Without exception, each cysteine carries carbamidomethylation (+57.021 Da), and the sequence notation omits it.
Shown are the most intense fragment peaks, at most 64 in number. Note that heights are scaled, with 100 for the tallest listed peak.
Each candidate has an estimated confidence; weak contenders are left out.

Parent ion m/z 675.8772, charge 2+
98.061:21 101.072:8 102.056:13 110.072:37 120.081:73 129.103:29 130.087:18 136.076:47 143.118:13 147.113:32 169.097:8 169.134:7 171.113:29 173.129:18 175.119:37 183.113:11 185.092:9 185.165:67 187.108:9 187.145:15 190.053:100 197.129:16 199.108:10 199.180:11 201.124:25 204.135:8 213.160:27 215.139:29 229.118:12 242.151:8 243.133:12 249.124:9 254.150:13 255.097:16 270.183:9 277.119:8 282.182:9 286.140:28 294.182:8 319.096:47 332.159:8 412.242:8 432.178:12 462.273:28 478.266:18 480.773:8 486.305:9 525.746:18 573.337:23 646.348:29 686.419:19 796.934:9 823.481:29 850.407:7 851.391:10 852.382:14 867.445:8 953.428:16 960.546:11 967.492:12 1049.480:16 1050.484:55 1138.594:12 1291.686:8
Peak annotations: 101.07 imm Q, 120.08 imm F, 129.10 y1-H2O, 130.09 y1-NH3, 147.11 y1, 185.17 a2, 213.16 b2, 270.18 b3, 294.18 y2, 332.16 internal FP(ox)A, 478.27 y4, 850.41 y7-NH3, 867.45 y7, 1138.59 y10
First choice: VLGTIQNFP(ox)AFK
Posterior probability: 70%
Other candidates: none in contention

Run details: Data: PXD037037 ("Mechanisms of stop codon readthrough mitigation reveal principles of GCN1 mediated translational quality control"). Organisms in this study: Caenorhabditis elegans and Homo sapiens. Digestion enzyme: trypsin. MS/MS on Q Exactive HF, fragmentation by HCD.